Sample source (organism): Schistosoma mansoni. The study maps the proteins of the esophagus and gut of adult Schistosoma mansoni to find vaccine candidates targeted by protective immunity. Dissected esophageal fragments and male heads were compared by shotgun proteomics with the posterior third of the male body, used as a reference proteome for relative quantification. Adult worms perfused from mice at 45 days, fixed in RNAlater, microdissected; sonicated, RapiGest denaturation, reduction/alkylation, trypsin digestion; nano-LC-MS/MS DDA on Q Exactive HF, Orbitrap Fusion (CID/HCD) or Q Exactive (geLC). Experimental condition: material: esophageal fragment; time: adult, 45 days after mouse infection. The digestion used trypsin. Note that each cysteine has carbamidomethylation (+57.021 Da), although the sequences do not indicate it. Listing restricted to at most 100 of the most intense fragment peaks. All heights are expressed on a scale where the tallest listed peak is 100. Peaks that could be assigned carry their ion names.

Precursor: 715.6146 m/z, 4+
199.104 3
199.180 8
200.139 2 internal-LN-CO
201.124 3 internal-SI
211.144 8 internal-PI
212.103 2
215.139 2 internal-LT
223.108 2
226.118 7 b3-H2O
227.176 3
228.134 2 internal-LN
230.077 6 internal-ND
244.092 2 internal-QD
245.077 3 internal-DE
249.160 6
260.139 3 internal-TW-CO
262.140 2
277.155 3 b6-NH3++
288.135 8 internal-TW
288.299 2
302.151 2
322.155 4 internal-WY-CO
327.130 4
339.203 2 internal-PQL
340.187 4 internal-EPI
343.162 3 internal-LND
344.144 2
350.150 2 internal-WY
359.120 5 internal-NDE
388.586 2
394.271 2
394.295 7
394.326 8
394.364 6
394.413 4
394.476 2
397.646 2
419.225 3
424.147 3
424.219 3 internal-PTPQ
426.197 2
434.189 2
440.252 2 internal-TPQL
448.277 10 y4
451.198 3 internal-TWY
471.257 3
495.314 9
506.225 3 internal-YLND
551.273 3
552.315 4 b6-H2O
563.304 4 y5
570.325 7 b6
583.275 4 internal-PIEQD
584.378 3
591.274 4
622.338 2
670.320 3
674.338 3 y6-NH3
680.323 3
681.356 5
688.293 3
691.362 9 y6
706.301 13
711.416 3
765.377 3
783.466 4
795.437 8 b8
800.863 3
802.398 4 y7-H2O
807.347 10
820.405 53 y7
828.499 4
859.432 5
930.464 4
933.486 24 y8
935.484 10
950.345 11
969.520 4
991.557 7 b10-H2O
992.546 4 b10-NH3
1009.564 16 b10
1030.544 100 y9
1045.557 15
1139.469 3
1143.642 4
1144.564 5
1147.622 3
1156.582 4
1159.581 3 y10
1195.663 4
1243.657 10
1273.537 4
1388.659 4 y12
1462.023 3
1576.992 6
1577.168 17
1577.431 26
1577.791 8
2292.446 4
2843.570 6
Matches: {"VSGKPTPQLTWYLNDEPIEQDSITK": "99%"}
Molecular formula: C128H199N31O43 | Theoretical neutral mass: 2858.4338 Da | Matched intensity: 53% | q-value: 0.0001 | Source protein: Putative titin (G4V6G9) | Protein positions: 594-618 | Organism: Schistosoma mansoni | Measured neutral mass: 2858.429 Da